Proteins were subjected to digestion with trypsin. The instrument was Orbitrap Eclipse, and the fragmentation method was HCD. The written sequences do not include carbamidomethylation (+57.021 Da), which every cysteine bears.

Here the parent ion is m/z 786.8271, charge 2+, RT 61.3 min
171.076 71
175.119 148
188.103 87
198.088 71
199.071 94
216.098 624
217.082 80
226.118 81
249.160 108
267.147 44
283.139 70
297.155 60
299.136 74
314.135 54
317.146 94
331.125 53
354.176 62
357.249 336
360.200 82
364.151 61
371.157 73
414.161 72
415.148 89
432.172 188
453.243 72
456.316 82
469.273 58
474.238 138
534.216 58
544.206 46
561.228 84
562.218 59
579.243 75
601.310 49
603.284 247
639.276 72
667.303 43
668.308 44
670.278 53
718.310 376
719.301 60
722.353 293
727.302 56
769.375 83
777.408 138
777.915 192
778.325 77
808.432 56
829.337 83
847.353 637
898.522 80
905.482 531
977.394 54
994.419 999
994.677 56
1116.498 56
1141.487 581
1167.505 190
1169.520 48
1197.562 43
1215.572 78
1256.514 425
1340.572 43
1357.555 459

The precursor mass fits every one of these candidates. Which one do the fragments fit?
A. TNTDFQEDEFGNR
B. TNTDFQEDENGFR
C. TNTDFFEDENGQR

Choose C, TNTDFFEDENGQR.

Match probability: 99%
Fragment assignments:
y8: 994.419
y7: 847.353
b2: 216.098
y9: 1141.487
y11: 1357.555
y10: 1256.514
y6: 718.310
y5: 603.284
b4: 432.172
y1: 175.119
y4: 474.238
b3: 317.146
b2-17: 199.071
b4-17: 415.148
a2: 188.103
b5-18: 561.228
y7-18: 829.337
y3: 360.200
internal-TD: 217.082
b5: 579.243
b3-18: 299.136
b4-18: 414.161
b2-18: 198.088
internal-TDF: 364.151
b5-17: 562.218
y12-18^2: 727.302
y8-17: 977.394
internal-NTD: 331.125
y11-18^2: 670.278